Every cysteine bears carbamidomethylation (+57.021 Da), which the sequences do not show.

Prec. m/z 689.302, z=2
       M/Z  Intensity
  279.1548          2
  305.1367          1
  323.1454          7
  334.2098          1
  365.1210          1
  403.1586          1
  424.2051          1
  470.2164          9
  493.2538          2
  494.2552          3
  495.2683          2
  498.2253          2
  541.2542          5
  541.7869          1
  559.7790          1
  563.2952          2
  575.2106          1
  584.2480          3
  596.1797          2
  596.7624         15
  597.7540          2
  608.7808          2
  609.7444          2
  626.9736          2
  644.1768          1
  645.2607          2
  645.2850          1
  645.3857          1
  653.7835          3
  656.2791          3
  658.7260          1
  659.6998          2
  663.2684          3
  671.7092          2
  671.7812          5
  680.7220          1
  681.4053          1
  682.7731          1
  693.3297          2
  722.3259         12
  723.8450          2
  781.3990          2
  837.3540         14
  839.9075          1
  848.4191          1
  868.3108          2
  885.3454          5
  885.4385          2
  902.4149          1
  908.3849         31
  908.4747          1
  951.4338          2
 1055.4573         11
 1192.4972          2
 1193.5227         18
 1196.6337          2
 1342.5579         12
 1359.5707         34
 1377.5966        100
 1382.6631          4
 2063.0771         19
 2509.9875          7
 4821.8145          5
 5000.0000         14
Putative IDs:
1. ANHFADGGDFGNR (0.99)
Molecular formula: C58H80N20O20; Share of listed intensity explained: 55%; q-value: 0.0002; Neutral mass: 1376.589 Da; Order not fixed by the main ion series: G7-D9, F10-R13
Identified fragments: 305.1367: b3-H2O+ | 323.1454: b3+ | 470.2164: b4+ | 493.2538: y4+ | 541.2542: b5+ | 596.7624: y11++ | 645.2607: y12-NH3++ | 653.7835: y12++ | 656.2791: b6+ | 722.3259: y7+ | 837.3540: y8+ | 868.3108: b9-NH3+ | 885.3454: b9+ | 908.3849: y9+ | 1055.4573: y10+ | 1377.5966: prec+

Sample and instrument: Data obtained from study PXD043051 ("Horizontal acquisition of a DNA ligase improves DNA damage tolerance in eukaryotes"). Origin (species): Adineta vaga. The sample: material: whole animal soluble protein extract. The proteins were cleaved with trypsin. Source instrument: timsTOF Pro.